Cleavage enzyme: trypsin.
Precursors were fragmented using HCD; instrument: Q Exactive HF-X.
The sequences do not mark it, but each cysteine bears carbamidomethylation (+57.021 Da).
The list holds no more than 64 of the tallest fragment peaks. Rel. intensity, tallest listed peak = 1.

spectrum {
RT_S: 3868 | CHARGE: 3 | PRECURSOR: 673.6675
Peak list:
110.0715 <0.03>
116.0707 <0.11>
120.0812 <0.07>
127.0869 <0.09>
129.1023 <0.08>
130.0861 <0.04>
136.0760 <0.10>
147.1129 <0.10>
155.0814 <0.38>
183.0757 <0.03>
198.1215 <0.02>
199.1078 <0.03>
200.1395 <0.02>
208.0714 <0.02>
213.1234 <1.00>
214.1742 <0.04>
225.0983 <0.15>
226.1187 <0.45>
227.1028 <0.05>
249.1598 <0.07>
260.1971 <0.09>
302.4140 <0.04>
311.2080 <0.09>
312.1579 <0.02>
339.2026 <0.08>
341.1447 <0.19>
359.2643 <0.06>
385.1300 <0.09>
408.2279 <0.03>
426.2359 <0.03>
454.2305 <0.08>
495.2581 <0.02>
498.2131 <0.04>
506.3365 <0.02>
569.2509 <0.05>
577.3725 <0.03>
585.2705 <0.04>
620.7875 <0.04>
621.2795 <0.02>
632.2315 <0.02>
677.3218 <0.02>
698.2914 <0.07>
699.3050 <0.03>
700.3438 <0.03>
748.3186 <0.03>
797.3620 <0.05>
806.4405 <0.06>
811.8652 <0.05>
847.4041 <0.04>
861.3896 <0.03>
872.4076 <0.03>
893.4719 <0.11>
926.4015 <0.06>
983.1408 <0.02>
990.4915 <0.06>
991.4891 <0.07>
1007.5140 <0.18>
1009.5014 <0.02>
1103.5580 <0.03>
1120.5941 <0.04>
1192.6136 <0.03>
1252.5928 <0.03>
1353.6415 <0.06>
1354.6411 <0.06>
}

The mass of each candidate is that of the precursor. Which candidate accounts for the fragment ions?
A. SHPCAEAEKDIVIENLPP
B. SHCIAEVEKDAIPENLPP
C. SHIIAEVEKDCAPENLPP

Answer: B
b and y ions with a match: 4 for A, 14 for B and 6 for C.

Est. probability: 99%
Matched peaks:
213.1234 y2
341.1447 int. PEN
225.0983 b2
116.0707 y1
385.1300 b3
454.2305 int. IPEN
698.2914 b6
1354.6411 b12 13C
1353.6415 b12
926.4015 b8
569.2509 b5
797.3620 b7
620.7875 b11 2+
585.2705 b10 2+
498.2131 b4
847.4041 b15 2+
110.0715 immonium H
677.3218 b12 2+